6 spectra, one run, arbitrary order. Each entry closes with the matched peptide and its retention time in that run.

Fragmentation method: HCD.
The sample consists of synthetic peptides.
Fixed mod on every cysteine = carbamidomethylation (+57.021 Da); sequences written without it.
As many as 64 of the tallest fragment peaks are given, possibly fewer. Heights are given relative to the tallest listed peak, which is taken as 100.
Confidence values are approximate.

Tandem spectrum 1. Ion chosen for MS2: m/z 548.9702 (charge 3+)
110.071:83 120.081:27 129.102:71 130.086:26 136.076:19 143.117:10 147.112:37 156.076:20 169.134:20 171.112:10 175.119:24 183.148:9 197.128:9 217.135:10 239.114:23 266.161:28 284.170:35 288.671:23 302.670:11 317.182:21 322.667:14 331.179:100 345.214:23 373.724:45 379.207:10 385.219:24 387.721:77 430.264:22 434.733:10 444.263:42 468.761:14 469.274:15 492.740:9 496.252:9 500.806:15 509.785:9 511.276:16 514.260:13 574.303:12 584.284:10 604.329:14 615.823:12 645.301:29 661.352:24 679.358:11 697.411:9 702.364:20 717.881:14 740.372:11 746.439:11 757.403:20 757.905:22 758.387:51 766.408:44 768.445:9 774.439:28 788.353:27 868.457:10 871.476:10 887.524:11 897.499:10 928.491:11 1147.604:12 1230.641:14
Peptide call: IPVRNHGILMETHK [confident]
Assignments: [(110.071, "H immonium"), (129.102, "y1-H2O"), (130.086, "y1-NH3"), (143.117, "internal GI-CO"), (147.112, "y1"), (169.134, "internal PV-CO"), (171.112, "internal GI"), (183.148, "a2"), (197.128, "internal PV"), (239.114, "internal TH"), (266.161, "y2-H2O"), (284.170, "y2"), (379.207, "b7-NH3^2+"), (385.219, "y3"), (387.721, "b7^2+"), (444.263, "b8^2+"), (496.252, "y4-H2O"), (500.806, "b9^2+"), (511.276, "y13^3+"), (514.260, "y4"), (604.329, "internal PVRNH"), (645.301, "y5"), (661.352, "internal PVRNHG"), (717.881, "y12^2+"), (740.372, "y6-H2O"), (746.439, "a7"), (757.403, "b7-NH3"), (757.905, "y13-NH3^2+"), (758.387, "y6"), (766.408, "y13^2+"), (774.439, "b7"), (871.476, "y7"), (887.524, "b8"), (928.491, "y8")]
Eluted at 20.1 min

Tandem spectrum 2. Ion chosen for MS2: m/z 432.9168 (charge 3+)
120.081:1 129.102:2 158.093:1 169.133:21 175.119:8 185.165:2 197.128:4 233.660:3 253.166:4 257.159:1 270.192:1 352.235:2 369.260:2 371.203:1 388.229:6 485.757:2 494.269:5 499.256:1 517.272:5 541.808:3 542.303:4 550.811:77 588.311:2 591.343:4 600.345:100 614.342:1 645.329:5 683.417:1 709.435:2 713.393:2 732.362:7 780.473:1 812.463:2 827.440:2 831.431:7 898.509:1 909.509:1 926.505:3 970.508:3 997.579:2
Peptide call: PVIRVSGAENVR [confident]
Assignments: [(158.093, "y1-NH3"), (169.133, "a2"), (175.119, "y1"), (197.128, "b2"), (233.660, "b4^2+"), (257.159, "y2-NH3"), (270.192, "internal IR"), (369.260, "internal VIR"), (371.203, "y3-NH3"), (388.229, "y3"), (485.757, "y9-NH3^2+"), (494.269, "y9^2+"), (499.256, "y4-H2O"), (517.272, "y4"), (541.808, "y10-H2O^2+"), (542.303, "y10-NH3^2+"), (550.811, "y10^2+"), (588.311, "y5"), (591.343, "y11-H2O^2+"), (600.345, "y11^2+"), (645.329, "y6"), (709.435, "b7"), (732.362, "y7"), (780.473, "b8"), (831.431, "y8"), (909.509, "b9"), (970.508, "y9-NH3")]
Eluted at 23.8 min

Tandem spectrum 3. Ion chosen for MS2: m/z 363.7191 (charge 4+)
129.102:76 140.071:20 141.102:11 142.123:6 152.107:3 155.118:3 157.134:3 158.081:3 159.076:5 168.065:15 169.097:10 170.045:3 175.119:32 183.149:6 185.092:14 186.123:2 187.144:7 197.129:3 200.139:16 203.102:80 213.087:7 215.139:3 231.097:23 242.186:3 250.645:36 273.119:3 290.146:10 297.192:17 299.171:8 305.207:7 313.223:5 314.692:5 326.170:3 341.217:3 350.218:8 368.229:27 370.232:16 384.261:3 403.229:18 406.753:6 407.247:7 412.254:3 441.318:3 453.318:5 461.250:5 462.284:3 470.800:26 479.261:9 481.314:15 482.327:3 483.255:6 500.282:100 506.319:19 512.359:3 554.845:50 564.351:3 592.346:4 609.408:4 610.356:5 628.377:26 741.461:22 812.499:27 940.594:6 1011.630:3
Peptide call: LTEPAKAIKPIDR [confident]
Assignments: [(141.102, "internal PA-CO"), (169.097, "internal PA"), (175.119, "y1"), (187.144, "a2"), (197.129, "b2-H2O"), (200.139, "internal AK"), (203.102, "internal TE-CO"), (213.087, "internal TE-H2O"), (215.139, "b2"), (231.097, "internal TE"), (242.186, "internal IK"), (250.645, "y4^2+"), (273.119, "y2-NH3"), (290.146, "y2"), (297.192, "internal PAK"), (313.223, "internal KAI"), (314.692, "y5^2+"), (326.170, "b3-H2O"), (368.229, "internal PAKA"), (370.232, "y10^3+"), (384.261, "internal AKAI"), (403.229, "y3"), (406.753, "y7^2+"), (441.318, "internal KAIK"), (462.284, "y8-NH3^2+"), (470.800, "y8^2+"), (481.314, "internal PAKAI"), (483.255, "y4-NH3"), (500.282, "y4"), (506.319, "y9^2+"), (554.845, "y10^2+"), (609.408, "internal PAKAIK"), (628.377, "y5"), (741.461, "y6"), (812.499, "y7"), (940.594, "y8"), (1011.630, "y9")]
Eluted at 22.2 min

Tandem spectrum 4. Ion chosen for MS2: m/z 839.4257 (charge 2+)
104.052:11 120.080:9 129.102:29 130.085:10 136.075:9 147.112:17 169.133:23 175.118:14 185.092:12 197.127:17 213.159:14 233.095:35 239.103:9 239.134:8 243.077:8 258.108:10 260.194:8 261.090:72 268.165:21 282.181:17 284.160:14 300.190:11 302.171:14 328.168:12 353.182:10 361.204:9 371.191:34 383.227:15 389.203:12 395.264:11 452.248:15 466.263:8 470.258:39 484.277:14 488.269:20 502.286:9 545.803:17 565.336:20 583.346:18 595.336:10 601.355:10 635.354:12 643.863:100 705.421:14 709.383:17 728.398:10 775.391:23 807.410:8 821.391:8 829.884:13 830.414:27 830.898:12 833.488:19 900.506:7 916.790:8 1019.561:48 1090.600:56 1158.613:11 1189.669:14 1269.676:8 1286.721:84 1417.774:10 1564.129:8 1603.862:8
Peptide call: EMMPVAWQSRTTLK [confident]
Assignments: [(104.052, "M immonium"), (129.102, "y1-H2O"), (130.085, "y1-NH3"), (147.112, "y1"), (169.133, "internal PV-CO"), (197.127, "internal PV"), (233.095, "a2"), (243.077, "b2-H2O"), (260.194, "y2"), (261.090, "b2"), (268.165, "internal PVA"), (328.168, "internal MPV"), (545.803, "y9^2+"), (595.336, "y10^2+"), (635.354, "y11-NH3^2+"), (643.863, "y11^2+"), (705.421, "y6"), (709.383, "y12^2+"), (830.414, "precursor-H2O^2+"), (833.488, "y7"), (1019.561, "y8"), (1090.600, "y9"), (1189.669, "y10"), (1286.721, "y11"), (1417.774, "y12")]
Eluted at 35.6 min

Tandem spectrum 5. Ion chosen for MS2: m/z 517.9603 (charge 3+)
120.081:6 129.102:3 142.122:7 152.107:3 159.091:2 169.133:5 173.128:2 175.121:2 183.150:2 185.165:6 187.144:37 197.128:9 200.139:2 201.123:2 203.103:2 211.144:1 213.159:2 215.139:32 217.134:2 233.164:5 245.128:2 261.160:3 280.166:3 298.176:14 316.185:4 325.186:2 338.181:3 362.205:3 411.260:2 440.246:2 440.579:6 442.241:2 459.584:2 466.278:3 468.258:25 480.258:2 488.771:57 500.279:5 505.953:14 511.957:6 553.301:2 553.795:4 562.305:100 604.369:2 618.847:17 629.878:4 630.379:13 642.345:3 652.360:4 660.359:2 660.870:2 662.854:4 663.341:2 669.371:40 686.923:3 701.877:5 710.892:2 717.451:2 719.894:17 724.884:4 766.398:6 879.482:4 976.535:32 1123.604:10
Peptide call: LTTIFPLNWKYR [confident]
Assignments: [(120.081, "F immonium"), (159.091, "W immonium"), (175.121, "y1"), (183.150, "internal PL-CO"), (187.144, "a2"), (197.128, "b2-H2O"), (203.103, "internal TT"), (211.144, "internal PL"), (215.139, "b2"), (217.134, "internal FP-CO"), (233.164, "internal IF-CO"), (245.128, "internal FP"), (261.160, "internal IF"), (298.176, "b3-H2O"), (316.185, "b3"), (325.186, "internal PLN"), (338.181, "y2"), (362.205, "internal TIF"), (411.260, "b4-H2O"), (440.246, "y6^2+"), (466.278, "y3"), (480.258, "y7-NH3^2+"), (488.771, "y7^2+"), (511.957, "precursor-H2O^3+"), (553.795, "y8-NH3^2+"), (562.305, "y8^2+"), (618.847, "y9^2+"), (652.360, "y4"), (660.359, "y10-H2O^2+"), (669.371, "y10^2+"), (710.892, "y11-H2O^2+"), (719.894, "y11^2+"), (766.398, "y5"), (879.482, "y6"), (976.535, "y7"), (1123.604, "y8")]
Eluted at 48.8 min

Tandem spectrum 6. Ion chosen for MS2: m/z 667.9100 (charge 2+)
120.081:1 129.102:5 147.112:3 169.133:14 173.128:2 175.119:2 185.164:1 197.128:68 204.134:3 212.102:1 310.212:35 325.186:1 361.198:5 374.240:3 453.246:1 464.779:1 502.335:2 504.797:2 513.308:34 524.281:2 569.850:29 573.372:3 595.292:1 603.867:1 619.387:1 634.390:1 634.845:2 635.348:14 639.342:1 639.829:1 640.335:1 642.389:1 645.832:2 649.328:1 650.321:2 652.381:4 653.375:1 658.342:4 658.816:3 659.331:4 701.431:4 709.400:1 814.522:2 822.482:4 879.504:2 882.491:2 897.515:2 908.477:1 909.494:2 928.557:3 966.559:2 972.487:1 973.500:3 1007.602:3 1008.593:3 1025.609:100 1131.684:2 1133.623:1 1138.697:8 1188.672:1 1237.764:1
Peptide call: PVIPNIQAKGLGK [confident]
Assignments: [(129.102, "y1-H2O"), (147.112, "y1"), (169.133, "a2"), (197.128, "b2"), (204.134, "y2"), (212.102, "internal PN"), (310.212, "b3"), (325.186, "internal IPN"), (374.240, "y4"), (453.246, "internal PNIQ"), (464.779, "y9^2+"), (502.335, "y5"), (504.797, "y10-NH3^2+"), (513.308, "y10^2+"), (524.281, "internal PNIQA"), (569.850, "y11^2+"), (573.372, "y6"), (619.387, "y12^2+"), (634.390, "b6"), (652.381, "internal PNIQAK"), (701.431, "y7"), (814.522, "y8"), (928.557, "y9"), (1008.593, "y10-NH3"), (1025.609, "y10"), (1131.684, "b11"), (1138.697, "y11"), (1237.764, "y12")]
Eluted at 32.8 min